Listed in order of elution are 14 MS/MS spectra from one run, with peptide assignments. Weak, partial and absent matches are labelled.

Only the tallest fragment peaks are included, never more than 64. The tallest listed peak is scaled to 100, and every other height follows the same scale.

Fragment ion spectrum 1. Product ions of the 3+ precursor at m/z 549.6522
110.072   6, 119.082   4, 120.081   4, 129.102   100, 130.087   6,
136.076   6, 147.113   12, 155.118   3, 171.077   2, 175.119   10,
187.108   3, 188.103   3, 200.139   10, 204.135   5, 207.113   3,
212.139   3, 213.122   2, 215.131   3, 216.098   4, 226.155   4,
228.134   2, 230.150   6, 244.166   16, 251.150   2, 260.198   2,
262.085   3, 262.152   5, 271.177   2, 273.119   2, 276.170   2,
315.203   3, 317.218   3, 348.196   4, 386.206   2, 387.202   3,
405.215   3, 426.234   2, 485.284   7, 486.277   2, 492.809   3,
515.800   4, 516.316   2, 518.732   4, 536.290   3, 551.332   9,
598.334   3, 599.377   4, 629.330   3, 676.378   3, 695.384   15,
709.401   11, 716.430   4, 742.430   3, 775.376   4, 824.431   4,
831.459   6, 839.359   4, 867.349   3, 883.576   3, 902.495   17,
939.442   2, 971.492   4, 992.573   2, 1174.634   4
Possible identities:
1) TKPAKEHLIAGWAPK (0.99)
Peak annotations: 110.072 -> H immonium, 129.102 -> y_1-18, 130.087 -> y_1-17, 147.113 -> y_1, 212.139 -> b_2-18, 213.122 -> b_2-17, 226.155 -> y_2-18, 230.150 -> b_2, 244.166 -> y_2, 315.203 -> y_3, 709.401 -> y_13^2, 742.430 -> y_7, 992.573 -> y_9

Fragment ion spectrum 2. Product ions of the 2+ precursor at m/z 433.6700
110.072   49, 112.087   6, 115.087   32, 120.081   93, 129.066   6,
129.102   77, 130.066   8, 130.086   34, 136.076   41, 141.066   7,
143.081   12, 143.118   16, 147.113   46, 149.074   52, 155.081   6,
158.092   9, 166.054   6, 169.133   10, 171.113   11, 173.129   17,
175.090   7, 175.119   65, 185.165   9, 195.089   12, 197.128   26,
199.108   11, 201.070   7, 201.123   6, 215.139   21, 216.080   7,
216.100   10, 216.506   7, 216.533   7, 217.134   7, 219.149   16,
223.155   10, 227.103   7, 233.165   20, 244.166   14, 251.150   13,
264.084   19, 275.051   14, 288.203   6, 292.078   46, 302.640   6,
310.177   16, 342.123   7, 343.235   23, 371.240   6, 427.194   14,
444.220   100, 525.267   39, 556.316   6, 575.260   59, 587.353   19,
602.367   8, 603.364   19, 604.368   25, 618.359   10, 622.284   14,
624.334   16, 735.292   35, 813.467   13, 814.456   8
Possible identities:
1) MC(cam)MPGDR (0.98)
Peak annotations: 112.087 -> R-17 immonium, 158.092 -> y_1-17, 175.119 -> y_1, 264.084 -> a_2, 292.078 -> b_2, 427.194 -> y_4-17, 444.220 -> y_4, 575.260 -> y_5, 735.292 -> y_6

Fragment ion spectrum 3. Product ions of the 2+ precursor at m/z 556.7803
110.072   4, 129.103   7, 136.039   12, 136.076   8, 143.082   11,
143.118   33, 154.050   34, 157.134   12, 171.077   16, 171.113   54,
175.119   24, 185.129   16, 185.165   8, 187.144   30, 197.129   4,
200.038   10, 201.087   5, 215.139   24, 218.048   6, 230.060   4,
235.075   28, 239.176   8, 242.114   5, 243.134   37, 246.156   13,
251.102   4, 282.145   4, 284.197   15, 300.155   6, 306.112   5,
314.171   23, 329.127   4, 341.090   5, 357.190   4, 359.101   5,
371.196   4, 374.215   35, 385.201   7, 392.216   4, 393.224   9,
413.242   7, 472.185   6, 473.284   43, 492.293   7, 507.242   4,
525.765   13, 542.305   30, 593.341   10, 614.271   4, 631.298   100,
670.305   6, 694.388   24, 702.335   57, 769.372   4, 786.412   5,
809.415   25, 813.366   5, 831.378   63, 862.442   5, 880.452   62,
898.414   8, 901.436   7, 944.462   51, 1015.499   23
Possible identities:
1) TLEVYDGTSK (0.90)
Peak annotations: 129.103 -> y_1-18, 136.076 -> Y immonium, 187.144 -> a_2, 197.129 -> b_2-18, 215.139 -> b_2, 392.216 -> y_4, 507.242 -> y_5, 670.305 -> y_6, 769.372 -> y_7, 898.414 -> y_8

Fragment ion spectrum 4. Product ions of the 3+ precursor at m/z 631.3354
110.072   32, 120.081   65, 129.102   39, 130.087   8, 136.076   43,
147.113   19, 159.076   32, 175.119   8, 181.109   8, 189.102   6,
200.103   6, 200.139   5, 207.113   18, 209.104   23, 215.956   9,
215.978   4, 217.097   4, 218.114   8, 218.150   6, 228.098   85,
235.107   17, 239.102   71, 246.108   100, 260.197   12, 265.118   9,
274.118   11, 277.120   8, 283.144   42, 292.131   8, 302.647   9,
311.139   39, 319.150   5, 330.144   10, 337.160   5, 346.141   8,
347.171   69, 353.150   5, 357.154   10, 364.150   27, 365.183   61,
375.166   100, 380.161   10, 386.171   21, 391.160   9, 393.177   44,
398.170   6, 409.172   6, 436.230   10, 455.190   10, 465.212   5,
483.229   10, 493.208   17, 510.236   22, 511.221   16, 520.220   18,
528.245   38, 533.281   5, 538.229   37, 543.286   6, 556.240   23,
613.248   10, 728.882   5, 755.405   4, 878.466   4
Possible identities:
1) HAQVPEEARELDKELK (0.90)
Peak annotations: 110.072 -> H immonium, 129.102 -> y_1-18, 130.087 -> y_1-17, 147.113 -> y_1, 181.109 -> a_2, 209.104 -> b_2, 260.197 -> y_2, 319.150 -> b_3-18, 337.160 -> b_3, 436.230 -> b_4, 533.281 -> b_5, 728.882 -> y_12^2

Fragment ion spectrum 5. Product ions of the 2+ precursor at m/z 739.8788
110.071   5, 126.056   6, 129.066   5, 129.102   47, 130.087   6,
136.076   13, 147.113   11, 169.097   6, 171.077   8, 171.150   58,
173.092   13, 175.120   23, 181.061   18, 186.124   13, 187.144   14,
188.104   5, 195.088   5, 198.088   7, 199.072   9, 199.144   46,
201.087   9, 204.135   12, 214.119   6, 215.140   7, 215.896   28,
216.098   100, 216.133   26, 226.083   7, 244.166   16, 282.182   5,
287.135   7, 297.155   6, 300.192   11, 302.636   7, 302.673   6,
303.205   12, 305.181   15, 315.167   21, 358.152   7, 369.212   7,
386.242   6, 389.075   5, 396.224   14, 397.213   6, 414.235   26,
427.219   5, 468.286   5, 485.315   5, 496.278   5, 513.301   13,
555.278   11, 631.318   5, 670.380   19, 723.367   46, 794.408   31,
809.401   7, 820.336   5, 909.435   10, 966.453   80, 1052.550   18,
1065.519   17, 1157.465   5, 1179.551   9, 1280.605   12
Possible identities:
1) VVTNVGDAPASYSAK (0.99)
Peak annotations: 129.102 -> y_1-18, 130.087 -> y_1-17, 136.076 -> Y immonium, 147.113 -> y_1, 169.097 -> int. AP, 171.150 -> a_2, 186.124 -> int. NV-28, 188.104 -> int. TN-28, 198.088 -> int. TN-18, 199.144 -> b_2, 214.119 -> int. NV, 216.098 -> int. TN, 282.182 -> b_3-18, 297.155 -> int. VTN-18, 300.192 -> b_3, 305.181 -> y_3, 315.167 -> int. VTN, 386.242 -> a_4, 396.224 -> b_4-18, 397.213 -> b_4-17, 414.235 -> b_4, 496.278 -> b_5-17, 513.301 -> b_5, 555.278 -> y_5, 723.367 -> y_7, 794.408 -> y_8, 909.435 -> y_9, 966.453 -> y_10, 1065.519 -> y_11, 1179.551 -> y_12, 1280.605 -> y_13

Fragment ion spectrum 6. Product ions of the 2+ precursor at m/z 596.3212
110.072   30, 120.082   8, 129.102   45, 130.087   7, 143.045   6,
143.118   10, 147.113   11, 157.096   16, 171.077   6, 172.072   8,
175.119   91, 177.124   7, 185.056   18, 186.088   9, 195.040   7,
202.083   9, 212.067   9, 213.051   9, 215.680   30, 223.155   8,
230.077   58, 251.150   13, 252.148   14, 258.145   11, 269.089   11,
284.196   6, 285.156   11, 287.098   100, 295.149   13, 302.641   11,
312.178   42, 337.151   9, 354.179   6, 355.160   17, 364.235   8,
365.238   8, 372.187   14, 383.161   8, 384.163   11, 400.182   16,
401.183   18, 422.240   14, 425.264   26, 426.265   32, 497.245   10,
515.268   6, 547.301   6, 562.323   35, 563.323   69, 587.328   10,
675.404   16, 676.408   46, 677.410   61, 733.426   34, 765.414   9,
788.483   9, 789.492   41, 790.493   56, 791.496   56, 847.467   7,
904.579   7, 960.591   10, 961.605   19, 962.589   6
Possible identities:
1) GVTSNPTIFQK (0.90)
Peak annotations: 120.082 -> F immonium, 129.102 -> a_2, 130.087 -> y_1-17, 147.113 -> y_1, 157.096 -> b_2, 258.145 -> b_3, 422.240 -> y_3, 733.426 -> y_6, 847.467 -> y_7

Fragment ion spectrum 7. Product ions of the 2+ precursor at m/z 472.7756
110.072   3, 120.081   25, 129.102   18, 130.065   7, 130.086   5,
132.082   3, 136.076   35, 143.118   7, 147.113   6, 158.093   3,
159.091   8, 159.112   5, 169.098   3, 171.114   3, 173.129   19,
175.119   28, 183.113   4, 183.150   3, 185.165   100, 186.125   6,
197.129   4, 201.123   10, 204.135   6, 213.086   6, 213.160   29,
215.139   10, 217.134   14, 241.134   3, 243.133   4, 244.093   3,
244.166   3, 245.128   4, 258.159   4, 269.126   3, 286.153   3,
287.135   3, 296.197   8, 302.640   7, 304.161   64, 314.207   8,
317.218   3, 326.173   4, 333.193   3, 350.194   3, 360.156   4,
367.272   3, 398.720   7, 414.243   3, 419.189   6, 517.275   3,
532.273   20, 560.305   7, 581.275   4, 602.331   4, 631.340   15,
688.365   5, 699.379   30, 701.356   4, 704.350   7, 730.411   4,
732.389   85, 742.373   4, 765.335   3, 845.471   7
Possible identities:
1) VITVLDER (0.99)
Peak annotations: 158.093 -> y_1-17, 173.129 -> int. TV-28, 175.119 -> y_1, 183.113 -> int. TV-18, 185.165 -> a_2, 197.129 -> int. IT-18, 201.123 -> int. TV, 213.160 -> b_2, 215.139 -> int. IT, 286.153 -> y_2-18, 287.135 -> y_2-17, 296.197 -> b_3-18, 304.161 -> y_2, 314.207 -> b_3, 419.189 -> y_3, 532.273 -> y_4, 631.340 -> y_5, 732.389 -> y_6, 845.471 -> y_7

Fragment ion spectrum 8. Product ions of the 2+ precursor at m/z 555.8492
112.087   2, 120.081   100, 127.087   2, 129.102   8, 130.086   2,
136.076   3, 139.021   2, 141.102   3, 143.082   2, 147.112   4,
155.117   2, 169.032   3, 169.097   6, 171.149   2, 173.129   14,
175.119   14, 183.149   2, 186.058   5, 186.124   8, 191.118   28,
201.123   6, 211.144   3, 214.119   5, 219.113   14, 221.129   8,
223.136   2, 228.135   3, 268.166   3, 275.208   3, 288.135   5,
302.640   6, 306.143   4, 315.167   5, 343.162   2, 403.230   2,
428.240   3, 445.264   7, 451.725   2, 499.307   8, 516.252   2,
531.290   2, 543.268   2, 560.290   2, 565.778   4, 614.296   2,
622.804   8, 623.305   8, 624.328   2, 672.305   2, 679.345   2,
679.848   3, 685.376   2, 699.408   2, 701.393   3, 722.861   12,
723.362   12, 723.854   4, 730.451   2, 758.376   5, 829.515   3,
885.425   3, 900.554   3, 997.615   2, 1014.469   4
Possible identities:
1) IPAVQDLVKK (0.90)
Peak annotations: 129.102 -> y_1-18, 130.086 -> y_1-17, 147.112 -> y_1, 183.149 -> a_2, 211.144 -> b_2, 275.208 -> y_2, 499.307 -> y_9^2, 624.328 -> b_6, 730.451 -> y_6, 829.515 -> y_7, 900.554 -> y_8, 997.615 -> y_9

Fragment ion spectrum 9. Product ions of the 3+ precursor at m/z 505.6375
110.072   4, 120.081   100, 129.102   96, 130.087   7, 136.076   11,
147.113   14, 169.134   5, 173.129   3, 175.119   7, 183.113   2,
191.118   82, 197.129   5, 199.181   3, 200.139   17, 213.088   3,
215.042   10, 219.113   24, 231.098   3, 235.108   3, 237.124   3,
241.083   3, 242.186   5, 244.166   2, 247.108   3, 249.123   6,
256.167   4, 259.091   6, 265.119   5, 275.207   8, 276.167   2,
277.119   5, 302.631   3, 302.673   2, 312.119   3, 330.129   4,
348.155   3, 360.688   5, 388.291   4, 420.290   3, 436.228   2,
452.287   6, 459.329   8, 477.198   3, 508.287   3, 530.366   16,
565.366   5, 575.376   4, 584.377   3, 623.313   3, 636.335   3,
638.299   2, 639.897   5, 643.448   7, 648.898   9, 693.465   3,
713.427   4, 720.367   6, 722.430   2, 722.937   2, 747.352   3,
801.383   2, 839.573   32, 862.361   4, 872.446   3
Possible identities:
1) AFEEAKPVIAALKK (0.99)
Peak annotations: 120.081 -> F immonium, 129.102 -> y_1-18, 130.087 -> y_1-17, 147.113 -> y_1, 169.134 -> int. PV-28, 191.118 -> a_2, 197.129 -> int. PV, 200.139 -> int. AK, 219.113 -> b_2, 231.098 -> int. EE-28, 241.083 -> int. EE-18, 242.186 -> int. LK, 249.123 -> int. FE-28, 256.167 -> int. IAA, 259.091 -> int. EE, 275.207 -> y_2, 277.119 -> int. FE, 312.119 -> int. EEA-18, 330.129 -> int. EEA, 348.155 -> b_3, 388.291 -> y_3, 420.290 -> y_8^2, 452.287 -> int. PVIAA, 459.329 -> y_4, 477.198 -> b_4, 530.366 -> y_5, 575.376 -> y_11-18^2, 584.377 -> y_11^2, 639.897 -> y_12-18^2, 643.448 -> y_6, 648.898 -> y_12^2, 713.427 -> y_13-18^2, 722.430 -> y_13^2, 722.937 -> y_13^2 iso1, 839.573 -> y_8, 872.446 -> b_8

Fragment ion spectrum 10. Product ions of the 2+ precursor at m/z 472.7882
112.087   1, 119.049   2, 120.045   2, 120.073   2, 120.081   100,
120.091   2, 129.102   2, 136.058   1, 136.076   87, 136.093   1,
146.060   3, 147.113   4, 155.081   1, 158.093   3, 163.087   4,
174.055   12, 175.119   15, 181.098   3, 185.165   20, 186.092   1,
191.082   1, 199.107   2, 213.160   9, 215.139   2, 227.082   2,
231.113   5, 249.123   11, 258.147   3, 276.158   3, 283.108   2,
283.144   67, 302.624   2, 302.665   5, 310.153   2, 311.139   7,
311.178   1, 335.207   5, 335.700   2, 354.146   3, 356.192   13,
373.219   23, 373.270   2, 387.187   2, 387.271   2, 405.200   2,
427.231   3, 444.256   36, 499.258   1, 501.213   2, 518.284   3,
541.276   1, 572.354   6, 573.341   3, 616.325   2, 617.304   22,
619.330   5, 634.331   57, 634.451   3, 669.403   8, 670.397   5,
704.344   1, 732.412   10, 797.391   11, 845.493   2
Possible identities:
1) VLLTIEEK (0.45)
2) VLLTLEEK (0.45)
Leucine and isoleucine cannot be told apart here.
Peak annotations (best match): 129.102 -> y_1-18, 147.113 -> y_1, 185.165 -> a_2, 213.160 -> b_2, 258.147 -> y_2-18, 276.158 -> y_2, 387.187 -> y_3-18, 405.200 -> y_3, 518.284 -> y_4, 619.330 -> y_5, 732.412 -> y_6, 845.493 -> y_7

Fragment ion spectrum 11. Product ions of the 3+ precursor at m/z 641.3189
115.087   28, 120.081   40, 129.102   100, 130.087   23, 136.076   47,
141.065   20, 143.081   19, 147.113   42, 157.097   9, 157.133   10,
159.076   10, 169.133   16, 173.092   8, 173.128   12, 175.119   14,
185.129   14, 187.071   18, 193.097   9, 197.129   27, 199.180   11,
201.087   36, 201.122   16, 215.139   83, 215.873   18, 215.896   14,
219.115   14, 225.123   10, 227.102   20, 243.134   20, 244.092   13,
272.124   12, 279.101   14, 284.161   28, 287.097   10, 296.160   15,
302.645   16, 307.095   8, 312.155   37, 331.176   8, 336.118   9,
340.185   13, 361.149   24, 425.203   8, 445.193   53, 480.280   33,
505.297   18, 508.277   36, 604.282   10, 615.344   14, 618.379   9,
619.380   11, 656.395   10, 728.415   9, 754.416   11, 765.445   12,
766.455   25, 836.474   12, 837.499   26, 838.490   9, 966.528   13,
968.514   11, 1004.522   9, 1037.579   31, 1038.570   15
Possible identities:
1) ADGYILEGKELEFYM(ox)K (0.90)
Peak annotations: 120.081 -> F immonium, 129.102 -> y_1-18, 130.087 -> y_1-17, 136.076 -> Y immonium, 147.113 -> y_1, 159.076 -> a_2, 187.071 -> b_2, 244.092 -> b_3, 302.645 -> y_4^2, 604.282 -> y_4

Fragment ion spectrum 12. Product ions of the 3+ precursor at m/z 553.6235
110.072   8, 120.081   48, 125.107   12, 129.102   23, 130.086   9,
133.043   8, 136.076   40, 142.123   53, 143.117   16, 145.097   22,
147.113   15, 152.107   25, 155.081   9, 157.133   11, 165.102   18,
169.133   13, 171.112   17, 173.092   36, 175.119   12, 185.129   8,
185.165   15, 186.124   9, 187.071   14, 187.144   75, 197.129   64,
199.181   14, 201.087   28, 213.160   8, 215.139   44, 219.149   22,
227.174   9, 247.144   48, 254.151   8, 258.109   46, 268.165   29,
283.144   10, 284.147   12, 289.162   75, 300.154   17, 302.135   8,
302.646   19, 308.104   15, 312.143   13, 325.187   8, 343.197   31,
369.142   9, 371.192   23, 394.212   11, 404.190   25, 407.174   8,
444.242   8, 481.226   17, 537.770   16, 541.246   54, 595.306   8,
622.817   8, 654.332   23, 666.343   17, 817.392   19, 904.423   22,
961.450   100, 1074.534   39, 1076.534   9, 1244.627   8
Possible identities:
1) LTAEGLIGSYIHDNR (0.99)
Peak annotations: 110.072 -> H immonium, 136.076 -> Y immonium, 143.117 -> int. GL-28, 145.097 -> int. TA-28, 155.081 -> int. TA-18, 171.112 -> int. GL, 173.092 -> int. TA, 175.119 -> y_1, 187.071 -> int. EG, 187.144 -> a_2, 197.129 -> b_2-18, 199.181 -> int. LI-28, 201.087 -> int. AE, 215.139 -> b_2, 227.174 -> int. LI, 258.109 -> int. AEG, 268.165 -> b_3-18, 289.162 -> y_2, 300.154 -> int. EGL, 302.135 -> int. TAE, 371.192 -> int. AEGL, 404.190 -> y_3, 481.226 -> y_8^2, 537.770 -> y_9^2, 541.246 -> y_4, 622.817 -> y_11^2, 654.332 -> y_5, 817.392 -> y_6, 904.423 -> y_7, 961.450 -> y_8, 1074.534 -> y_9, 1244.627 -> y_11

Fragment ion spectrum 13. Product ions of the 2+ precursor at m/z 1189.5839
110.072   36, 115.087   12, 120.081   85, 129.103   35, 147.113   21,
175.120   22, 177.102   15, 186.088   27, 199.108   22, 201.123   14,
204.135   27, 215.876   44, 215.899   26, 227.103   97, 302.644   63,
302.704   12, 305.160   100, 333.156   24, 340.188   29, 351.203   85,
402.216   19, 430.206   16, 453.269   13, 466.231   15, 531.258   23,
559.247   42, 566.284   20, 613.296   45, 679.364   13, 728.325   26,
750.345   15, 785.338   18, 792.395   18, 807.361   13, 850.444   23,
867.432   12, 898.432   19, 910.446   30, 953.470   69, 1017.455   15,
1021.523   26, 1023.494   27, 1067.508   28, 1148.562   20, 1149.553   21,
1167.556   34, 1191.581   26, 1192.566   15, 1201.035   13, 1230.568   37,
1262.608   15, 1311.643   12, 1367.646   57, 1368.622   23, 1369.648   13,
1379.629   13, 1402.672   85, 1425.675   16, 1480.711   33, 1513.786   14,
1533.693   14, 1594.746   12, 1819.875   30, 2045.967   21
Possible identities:
1) AGGFPEPEIIHYNPKDFDFGK (0.99)
Peak annotations: 110.072 -> H immonium, 120.081 -> F immonium, 129.103 -> y_1-18, 147.113 -> y_1, 186.088 -> b_3, 199.108 -> int. PE-28, 204.135 -> y_2, 227.103 -> int. PE, 305.160 -> a_4, 333.156 -> b_4, 340.188 -> int. PEI, 351.203 -> y_3, 430.206 -> b_5, 453.269 -> int. PEII, 466.231 -> y_4, 531.258 -> a_6, 559.247 -> b_6, 566.284 -> int. PEPEI, 613.296 -> y_5, 679.364 -> int. PEPEII, 728.325 -> y_6, 750.345 -> int. PKDFDF, 785.338 -> b_8, 898.432 -> b_9, 910.446 -> y_15^2, 953.470 -> y_8, 1023.494 -> y_17^2, 1067.508 -> y_9, 1148.562 -> b_11, 1230.568 -> y_10, 1311.643 -> b_12, 1367.646 -> y_11, 1425.675 -> b_13, 1480.711 -> y_12, 1819.875 -> y_15, 2045.967 -> y_17

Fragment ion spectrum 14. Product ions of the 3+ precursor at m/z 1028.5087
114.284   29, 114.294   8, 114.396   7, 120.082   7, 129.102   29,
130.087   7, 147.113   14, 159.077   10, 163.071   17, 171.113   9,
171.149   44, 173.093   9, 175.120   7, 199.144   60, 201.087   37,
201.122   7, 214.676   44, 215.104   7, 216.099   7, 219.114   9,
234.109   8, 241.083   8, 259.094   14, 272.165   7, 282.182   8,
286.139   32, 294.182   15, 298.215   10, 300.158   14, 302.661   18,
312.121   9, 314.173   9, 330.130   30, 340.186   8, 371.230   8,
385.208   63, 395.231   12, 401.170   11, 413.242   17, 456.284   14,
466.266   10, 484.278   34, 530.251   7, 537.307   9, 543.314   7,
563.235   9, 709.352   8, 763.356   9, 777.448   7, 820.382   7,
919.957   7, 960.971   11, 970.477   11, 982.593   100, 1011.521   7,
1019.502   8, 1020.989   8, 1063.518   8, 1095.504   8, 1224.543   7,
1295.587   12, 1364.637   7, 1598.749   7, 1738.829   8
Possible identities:
1) VVVDAPPVTAAGDEQEEAKSEVVTVAEEASG (0.90)
Peak annotations: 163.071 -> y_2, 171.149 -> a_2, 199.144 -> b_2, 216.099 -> y_3-18, 234.109 -> y_3, 286.139 -> int. VDA, 294.182 -> int. PPV, 298.215 -> b_3, 300.158 -> int. VAE, 312.121 -> int. EEA-18, 314.173 -> int. VVD, 330.130 -> int. EEA, 371.230 -> int. VTVA, 385.208 -> int. VVDA, 395.231 -> b_4-18, 401.170 -> int. AEEA, 413.242 -> b_4, 456.284 -> a_5, 466.266 -> b_5-18, 484.278 -> b_5, 537.307 -> int. PPVTAA, 563.235 -> y_6, 763.356 -> y_8, 777.448 -> b_8

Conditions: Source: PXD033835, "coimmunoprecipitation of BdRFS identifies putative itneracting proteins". The analysed material came from Brachypodium distachyon. Sample details: material: leaf; health: healthy; extract: co-immunoprecipitation eluate, in-gel trypsin digest. Peptides were produced with trypsin as the protease. Recorded with HCD fragmentation (instrument: Q Exactive HF).